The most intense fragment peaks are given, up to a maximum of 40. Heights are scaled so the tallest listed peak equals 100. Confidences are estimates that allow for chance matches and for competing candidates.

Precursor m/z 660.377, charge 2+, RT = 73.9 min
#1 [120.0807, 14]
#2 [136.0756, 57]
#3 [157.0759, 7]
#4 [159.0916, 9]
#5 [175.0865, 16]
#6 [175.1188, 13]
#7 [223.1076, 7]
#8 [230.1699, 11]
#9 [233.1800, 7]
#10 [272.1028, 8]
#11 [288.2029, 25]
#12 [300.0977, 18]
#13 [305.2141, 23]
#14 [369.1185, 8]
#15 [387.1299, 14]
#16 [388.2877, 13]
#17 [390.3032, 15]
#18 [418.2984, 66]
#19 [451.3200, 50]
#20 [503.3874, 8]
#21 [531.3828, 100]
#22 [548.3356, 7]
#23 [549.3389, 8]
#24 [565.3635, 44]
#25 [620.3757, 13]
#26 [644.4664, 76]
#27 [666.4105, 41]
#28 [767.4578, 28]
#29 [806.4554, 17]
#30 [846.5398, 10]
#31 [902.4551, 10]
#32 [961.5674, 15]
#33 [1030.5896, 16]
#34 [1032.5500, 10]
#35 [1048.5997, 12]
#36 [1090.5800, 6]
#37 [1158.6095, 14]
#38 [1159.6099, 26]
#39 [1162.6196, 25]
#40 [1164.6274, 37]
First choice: [TMTpro]-LMAWPELR
Confidence: 0.99
Other candidates: none found
Modifications: a TMTpro tag on the N-terminus | Elemental formula: C55[13C]7H99N13[15N]2O14S | Bonds covered: 6 of 7 | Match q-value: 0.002 | Termini: one end was not made by the enzyme
Assignments: 159.0916 Imm-W | 175.1188 y1 | 288.2029 y2 | 305.2141 cleaved tag | 390.3032 a1 | 418.2984 b1 | 549.3389 b2 | 620.3757 b3 | 806.4554 b4 | 902.4551 y7 | 1032.5500 b6

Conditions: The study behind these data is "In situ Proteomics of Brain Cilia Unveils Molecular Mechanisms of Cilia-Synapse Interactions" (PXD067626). Derived from Mus musculus. Recorded for this sample: extract: streptavidin-enriched biotinylated proteins; fraction: fraction 10. Proteins were digested with trypsin. Fragmentation = HCD.